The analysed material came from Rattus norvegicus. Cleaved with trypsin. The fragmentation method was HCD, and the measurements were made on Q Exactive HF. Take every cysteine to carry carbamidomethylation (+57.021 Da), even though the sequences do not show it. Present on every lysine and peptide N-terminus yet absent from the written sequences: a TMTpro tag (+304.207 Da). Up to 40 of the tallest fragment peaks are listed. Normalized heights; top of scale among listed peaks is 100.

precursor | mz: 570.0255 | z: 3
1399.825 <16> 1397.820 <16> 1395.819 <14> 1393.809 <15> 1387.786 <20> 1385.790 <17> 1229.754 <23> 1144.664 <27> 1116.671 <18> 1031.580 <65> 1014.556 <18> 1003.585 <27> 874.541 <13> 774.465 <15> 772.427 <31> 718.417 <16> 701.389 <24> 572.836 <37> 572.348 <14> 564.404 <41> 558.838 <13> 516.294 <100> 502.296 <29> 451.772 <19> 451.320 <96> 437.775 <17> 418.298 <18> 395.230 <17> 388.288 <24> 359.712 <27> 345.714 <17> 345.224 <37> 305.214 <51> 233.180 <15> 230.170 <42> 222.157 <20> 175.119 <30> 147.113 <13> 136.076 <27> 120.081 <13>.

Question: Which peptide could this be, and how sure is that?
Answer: RQEALELIK
Assignment confidence: 0.99

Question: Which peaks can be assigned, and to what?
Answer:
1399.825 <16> [unassigned] 1397.820 <16> [unassigned] 1395.819 <14> [unassigned] 1393.809 <15> [unassigned] 1387.786 <20> [unassigned] 1385.790 <17> [unassigned] 1229.754 <23> [unassigned] 1144.664 <27> [b7] 1116.671 <18> [a7] 1031.580 <65> [b6] 1014.556 <18> [b6-NH3] 1003.585 <27> [a6] 874.541 <13> [unassigned] 774.465 <15> [unassigned] 772.427 <31> [b4-NH3] 718.417 <16> [b3] 701.389 <24> [b3-NH3] 572.836 <37> [b7++] 572.348 <14> [b2-NH3] 564.404 <41> [y2] 558.838 <13> [unassigned] 516.294 <100> [b6++] 502.296 <29> [unassigned] 451.772 <19> [b5++] 451.320 <96> [y1] 437.775 <17> [unassigned] 418.298 <18> [unassigned] 395.230 <17> [b4++] 388.288 <24> [unassigned] 359.712 <27> [b3++] 345.714 <17> [unassigned] 345.224 <37> [unassigned] 305.214 <51> [intact tag] 233.180 <15> [unassigned] 230.170 <42> [unassigned] 222.157 <20> [unassigned] 175.119 <30> [unassigned] 147.113 <13> [unassigned] 136.076 <27> [unassigned] 120.081 <13> [unassigned].

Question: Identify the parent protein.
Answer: Complement C3 (C3, P01026), residues 1042 to 1050.

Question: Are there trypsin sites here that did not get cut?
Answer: Count: 1. Location: after R1.

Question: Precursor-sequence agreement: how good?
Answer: Calculated m/z: 570.0253; error: +0.4 ppm.

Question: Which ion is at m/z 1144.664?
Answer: That's b7 at m/z 1144.664, in other words the first 7 residues (RQEALEL), charge 1+.